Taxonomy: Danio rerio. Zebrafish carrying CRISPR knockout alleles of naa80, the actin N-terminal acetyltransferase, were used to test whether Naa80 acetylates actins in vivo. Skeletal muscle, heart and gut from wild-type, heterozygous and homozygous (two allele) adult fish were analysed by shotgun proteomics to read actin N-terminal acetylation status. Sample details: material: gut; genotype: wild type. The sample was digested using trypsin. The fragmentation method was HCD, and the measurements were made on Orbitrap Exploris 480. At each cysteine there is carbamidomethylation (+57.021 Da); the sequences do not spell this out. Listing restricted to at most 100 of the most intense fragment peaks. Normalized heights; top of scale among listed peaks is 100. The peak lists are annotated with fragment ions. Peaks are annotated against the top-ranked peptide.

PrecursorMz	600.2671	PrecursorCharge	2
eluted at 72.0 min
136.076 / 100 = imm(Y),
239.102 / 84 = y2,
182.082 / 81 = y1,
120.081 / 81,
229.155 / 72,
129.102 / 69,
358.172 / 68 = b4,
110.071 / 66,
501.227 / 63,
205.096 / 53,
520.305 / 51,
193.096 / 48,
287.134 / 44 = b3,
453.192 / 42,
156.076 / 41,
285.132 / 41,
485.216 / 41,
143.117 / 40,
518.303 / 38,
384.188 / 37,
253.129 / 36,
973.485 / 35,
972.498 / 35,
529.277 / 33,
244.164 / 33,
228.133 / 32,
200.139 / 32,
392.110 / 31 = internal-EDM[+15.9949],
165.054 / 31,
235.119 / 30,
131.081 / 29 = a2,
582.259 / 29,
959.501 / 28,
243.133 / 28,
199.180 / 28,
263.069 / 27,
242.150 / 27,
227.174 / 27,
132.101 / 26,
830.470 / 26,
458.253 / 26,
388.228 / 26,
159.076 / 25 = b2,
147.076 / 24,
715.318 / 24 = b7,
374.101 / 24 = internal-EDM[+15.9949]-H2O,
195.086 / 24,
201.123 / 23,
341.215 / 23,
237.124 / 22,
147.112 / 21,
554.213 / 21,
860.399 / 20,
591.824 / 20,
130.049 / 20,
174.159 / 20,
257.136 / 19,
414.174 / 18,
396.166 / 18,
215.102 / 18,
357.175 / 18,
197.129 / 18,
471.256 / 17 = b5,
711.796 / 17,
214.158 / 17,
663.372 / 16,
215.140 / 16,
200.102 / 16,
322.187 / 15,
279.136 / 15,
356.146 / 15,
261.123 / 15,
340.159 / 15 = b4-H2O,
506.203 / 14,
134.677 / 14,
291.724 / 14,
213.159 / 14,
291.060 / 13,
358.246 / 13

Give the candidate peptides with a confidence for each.
SAQAIEDM[+15.9949]VGY (99%)

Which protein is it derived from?
26S proteasome non-ATPase regulatory subunit 1 (psmd1, F1QK93), residues 526 to 536.

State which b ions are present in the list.
b2, b3, b4, b5 and b7.